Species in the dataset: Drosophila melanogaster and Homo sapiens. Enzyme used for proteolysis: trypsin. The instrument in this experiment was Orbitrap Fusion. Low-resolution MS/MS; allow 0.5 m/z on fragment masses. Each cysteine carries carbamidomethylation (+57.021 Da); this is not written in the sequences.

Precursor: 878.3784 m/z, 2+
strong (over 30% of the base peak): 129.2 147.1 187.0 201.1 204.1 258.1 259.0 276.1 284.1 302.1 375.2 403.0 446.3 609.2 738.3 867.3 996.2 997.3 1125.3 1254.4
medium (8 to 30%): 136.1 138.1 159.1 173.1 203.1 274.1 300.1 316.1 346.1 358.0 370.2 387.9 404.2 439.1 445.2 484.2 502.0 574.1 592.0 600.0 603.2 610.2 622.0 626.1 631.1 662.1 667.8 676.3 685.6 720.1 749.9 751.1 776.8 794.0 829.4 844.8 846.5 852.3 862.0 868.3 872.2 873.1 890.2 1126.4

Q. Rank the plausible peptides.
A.
1. VSDAEEEEEEYAVEK, very strong

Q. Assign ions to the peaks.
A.
136.1: immonium Y
147.1: y1+
159.1: a2+
187.0: b2+
258.1: y2-H2O+
274.1: a3+
276.1: y2+
284.1: b3-H2O+
302.1: b3+
375.2: y3+
446.3: y4+
484.2: b5-H2O+
502.0: b5+
603.2: a6+
609.2: y5+
610.2: y5+ M+1
631.1: b6+
738.3: y6+
867.3: y7+
868.3: y7+ M+1
996.2: y8+
997.3: y8+ M+1
1125.3: y9+
1126.4: y9+ M+1
1254.4: y10+

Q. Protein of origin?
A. Heterochromatin protein 1 (Su(var)205, P05205, Drosophila melanogaster), residues 14 to 28.